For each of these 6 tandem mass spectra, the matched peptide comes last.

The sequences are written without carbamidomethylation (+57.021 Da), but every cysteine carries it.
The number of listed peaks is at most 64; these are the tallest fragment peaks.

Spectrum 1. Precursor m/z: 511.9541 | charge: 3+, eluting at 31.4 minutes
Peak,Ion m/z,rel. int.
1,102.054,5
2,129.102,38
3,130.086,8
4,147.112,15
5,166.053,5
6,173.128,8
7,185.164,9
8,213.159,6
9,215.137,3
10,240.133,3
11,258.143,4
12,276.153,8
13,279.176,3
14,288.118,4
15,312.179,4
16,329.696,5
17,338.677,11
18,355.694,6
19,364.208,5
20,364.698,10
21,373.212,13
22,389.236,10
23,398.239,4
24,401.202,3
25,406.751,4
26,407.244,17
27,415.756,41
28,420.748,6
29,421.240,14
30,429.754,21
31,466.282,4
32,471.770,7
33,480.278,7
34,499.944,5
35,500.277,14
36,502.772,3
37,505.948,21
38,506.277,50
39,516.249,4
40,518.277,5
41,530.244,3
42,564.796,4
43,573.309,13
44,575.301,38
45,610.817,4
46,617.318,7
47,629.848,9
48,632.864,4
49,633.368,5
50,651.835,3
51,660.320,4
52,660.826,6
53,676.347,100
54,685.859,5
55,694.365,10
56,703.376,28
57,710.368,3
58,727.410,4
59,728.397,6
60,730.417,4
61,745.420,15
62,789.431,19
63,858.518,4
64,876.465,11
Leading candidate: KGKKDTSITGELEK, 0.99
Chemical formula: C65H116N18O24; Observed mass: 1532.840 Da
Assignments:
- 147.112: y1
- 276.153: y2
- 389.236: y3
- 518.277: y4
- 575.301: y5
- 676.347: y6
- 338.677: y6^2
- 789.431: y7
- 876.465: y8
- 610.817: y11^2
- 703.376: y13^2
- 279.176: b5^2
- 329.696: b6^2
- 745.420: b7
- 373.212: b7^2
- 429.754: b8^2
- 480.278: b9^2
- 573.309: b11^2
- 629.848: b12^2
- 694.365: b13^2
- 129.102: y1-H2O
- 130.086: y1-NH3
- 258.143: y2-H2O
- 500.277: y4-H2O
- 727.410: b7-H2O
- 728.397: b7-NH3
- 364.208: b7-H2O^2
- 364.698: b7-NH3^2
- 420.748: b8-H2O^2
- 421.240: b8-NH3^2
- 471.770: b9-NH3^2
- 564.796: b11-NH3^2
- 685.859: b13-NH3^2
- 505.948: precursor-H2O^3
- 506.277: precursor-NH3^3
- 215.137: internal-IT
- 288.118: internal-TGE
- 401.202: internal-ITGE
- 102.054: immonium E

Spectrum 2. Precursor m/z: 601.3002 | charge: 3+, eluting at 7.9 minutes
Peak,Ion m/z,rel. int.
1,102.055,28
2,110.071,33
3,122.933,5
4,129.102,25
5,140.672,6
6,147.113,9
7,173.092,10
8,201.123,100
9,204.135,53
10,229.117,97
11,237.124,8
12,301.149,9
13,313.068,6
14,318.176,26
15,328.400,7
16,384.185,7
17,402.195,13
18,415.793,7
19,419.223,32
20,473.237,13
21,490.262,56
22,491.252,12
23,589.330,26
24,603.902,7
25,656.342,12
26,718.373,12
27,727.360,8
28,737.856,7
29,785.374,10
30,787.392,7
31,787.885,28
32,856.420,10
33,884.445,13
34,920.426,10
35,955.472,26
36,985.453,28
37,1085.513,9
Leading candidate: VEVVRDGEAEEVATNGK, 0.99
Chemical formula: C74H124N22O30; Observed mass: 1800.879 Da
Assignments:
- 147.113: y1
- 204.135: y2
- 318.176: y3
- 419.223: y4
- 490.262: y5
- 589.330: y6
- 718.373: y7
- 737.856: y14^2
- 787.392: y15^2
- 229.117: b2
- 884.445: b8
- 955.472: b9
- 129.102: y1-H2O
- 301.149: y3-NH3
- 402.195: y4-NH3
- 473.237: y5-NH3
- 237.124: y5-NH3^2
- 201.123: a2
- 173.092: internal-AT
- 102.055: immonium E

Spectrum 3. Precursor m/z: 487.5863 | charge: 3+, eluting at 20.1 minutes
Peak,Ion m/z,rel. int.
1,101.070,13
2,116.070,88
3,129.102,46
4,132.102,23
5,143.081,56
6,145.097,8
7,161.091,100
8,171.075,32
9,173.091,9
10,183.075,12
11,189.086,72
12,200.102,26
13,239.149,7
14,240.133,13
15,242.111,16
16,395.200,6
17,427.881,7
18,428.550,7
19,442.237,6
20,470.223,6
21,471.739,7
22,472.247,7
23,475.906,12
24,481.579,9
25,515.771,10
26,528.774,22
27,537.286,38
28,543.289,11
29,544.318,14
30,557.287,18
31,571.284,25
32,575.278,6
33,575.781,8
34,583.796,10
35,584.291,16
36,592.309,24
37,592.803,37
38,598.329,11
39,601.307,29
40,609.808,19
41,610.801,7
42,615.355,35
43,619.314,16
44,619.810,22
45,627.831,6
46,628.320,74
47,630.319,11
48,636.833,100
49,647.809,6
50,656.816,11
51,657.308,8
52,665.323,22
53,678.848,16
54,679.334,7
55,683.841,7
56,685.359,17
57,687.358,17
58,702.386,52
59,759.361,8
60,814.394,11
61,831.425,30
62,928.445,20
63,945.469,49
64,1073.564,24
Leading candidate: STAQKNESARQQL, 0.99
Chemical formula: C58H101N21O23; Observed mass: 1459.737 Da
Assignments:
- 132.102: y1
- 544.318: y4
- 615.355: y5
- 702.386: y6
- 831.425: y7
- 945.469: y8
- 1073.564: y9
- 537.286: y9^2
- 636.833: y11^2
- 687.358: y12^2
- 189.086: b2
- 630.319: b6
- 759.361: b7
- 665.323: b12^2
- 598.329: y5-NH3
- 685.359: y6-NH3
- 814.394: y7-NH3
- 928.445: y8-NH3
- 528.774: y9-NH3^2
- 592.309: y10-H2O^2
- 592.803: y10-NH3^2
- 627.831: y11-H2O^2
- 628.320: y11-NH3^2
- 678.848: y12-NH3^2
- 171.075: b2-H2O
- 242.111: b3-H2O
- 656.816: b12-NH3^2
- 161.091: a2
- 481.579: precursor-H2O^3
- 145.097: internal-TA-CO
- 173.091: internal-TA
- 200.102: internal-AQ
- 442.237: internal-AQKN
- 101.070: immonium Q

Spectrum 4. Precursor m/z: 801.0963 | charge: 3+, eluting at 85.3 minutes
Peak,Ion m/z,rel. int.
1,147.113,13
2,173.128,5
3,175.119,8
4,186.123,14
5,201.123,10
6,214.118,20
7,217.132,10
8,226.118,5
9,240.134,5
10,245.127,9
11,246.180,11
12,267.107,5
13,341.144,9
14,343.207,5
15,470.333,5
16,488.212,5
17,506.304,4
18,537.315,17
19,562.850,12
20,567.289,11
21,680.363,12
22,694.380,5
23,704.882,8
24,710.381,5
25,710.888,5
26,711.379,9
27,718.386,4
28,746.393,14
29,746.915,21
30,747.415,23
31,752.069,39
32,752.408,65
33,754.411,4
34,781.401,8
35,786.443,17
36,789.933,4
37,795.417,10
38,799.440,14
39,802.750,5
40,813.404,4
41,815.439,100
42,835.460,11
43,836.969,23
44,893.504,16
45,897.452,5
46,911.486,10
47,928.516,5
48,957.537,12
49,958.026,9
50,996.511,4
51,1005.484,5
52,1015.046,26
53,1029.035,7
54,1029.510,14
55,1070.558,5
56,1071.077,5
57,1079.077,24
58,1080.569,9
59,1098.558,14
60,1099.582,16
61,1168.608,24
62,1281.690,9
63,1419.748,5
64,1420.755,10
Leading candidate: FPQDQLTALTGRIQEAGTEVVK, 0.90
Chemical formula: C105H173N29O35; Observed mass: 2400.267 Da
Assignments:
- 147.113: y1
- 246.180: y2
- 173.128: y3^2
- 694.380: y13^2
- 786.443: y15^2
- 836.969: y16^2
- 893.504: y17^2
- 957.537: y18^2
- 1015.046: y19^2
- 1079.077: y20^2
- 752.069: y21^3
- 245.127: b2
- 488.212: b4
- 1070.558: y20-NH3^2
- 996.511: b9-H2O
- 1098.558: b10-NH3
- 217.132: a2
- 795.417: precursor-NH3^3
- 341.144: internal-PQD
- 752.408: y21^3 13C

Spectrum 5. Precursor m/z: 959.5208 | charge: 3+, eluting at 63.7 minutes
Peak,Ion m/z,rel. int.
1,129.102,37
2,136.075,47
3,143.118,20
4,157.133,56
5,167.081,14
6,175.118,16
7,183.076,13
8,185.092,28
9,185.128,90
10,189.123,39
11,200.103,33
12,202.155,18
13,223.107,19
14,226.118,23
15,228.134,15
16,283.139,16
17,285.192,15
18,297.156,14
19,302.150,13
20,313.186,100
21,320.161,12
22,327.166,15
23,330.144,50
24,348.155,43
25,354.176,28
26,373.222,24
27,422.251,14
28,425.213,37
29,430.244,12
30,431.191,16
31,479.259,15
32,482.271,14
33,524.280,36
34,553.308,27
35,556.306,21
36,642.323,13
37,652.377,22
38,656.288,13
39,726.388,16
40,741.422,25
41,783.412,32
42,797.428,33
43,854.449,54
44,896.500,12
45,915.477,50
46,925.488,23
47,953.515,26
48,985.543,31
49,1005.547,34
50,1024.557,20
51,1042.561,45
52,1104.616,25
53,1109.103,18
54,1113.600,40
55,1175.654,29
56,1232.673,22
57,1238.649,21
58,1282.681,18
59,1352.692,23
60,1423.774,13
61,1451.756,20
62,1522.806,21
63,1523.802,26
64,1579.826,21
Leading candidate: IAQPSYPPARPASTLNVAGPFKGPQAAVA, 0.90
Chemical formula: C131H206N36O37; Observed mass: 2875.541 Da
Assignments:
- 189.123: y2
- 556.306: y6
- 741.422: y8
- 985.543: y10
- 1042.561: y11
- 1113.600: y12
- 1109.103: y23^2
- 1282.681: y26^2
- 185.128: b2
- 313.186: b3
- 479.259: b5-H2O
- 642.323: b6-H2O
- 157.133: a2
- 285.192: a3
- 953.515: precursor-H2O^3
- 167.081: internal-PS-H2O
- 185.092: internal-PS
- 200.103: internal-AQ
- 226.118: internal-QP
- 228.134: internal-LN
- 283.139: internal-GPQ
- 297.156: internal-AQP
- 302.150: internal-GPF
- 330.144: internal-PSY-H2O
- 348.155: internal-PSY
- 354.176: internal-GPQA
- 373.222: internal-PFK
- 422.251: internal-PPAR
- 430.244: internal-GPFK
- 136.075: immonium Y

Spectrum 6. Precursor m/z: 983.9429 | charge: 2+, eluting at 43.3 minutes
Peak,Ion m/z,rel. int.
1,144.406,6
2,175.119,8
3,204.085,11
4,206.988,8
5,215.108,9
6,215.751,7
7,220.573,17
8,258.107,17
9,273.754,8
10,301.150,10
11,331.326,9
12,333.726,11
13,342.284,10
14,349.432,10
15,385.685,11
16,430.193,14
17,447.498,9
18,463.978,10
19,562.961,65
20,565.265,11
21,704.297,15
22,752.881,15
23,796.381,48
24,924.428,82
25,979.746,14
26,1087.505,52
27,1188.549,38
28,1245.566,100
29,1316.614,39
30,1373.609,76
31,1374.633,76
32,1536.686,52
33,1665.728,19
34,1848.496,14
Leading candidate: TAQEYGAGTYGASSTTSTGR via the M+1 peak, 0.90
Chemical formula: C80H124N24O34; Observed mass: 1965.871 Da (M+1 peak)
Assignments:
- 175.119: y1
- 796.381: y8
- 924.428: y10
- 1087.505: y11
- 1188.549: y12
- 1245.566: y13
- 1316.614: y14
- 1373.609: y15
- 1536.686: y16
- 1665.728: y17
- 301.150: b3
- 430.193: b4
- 704.297: b7-NH3
- 258.107: internal-QE

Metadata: The specimen is from Homo sapiens. These are HCD spectra.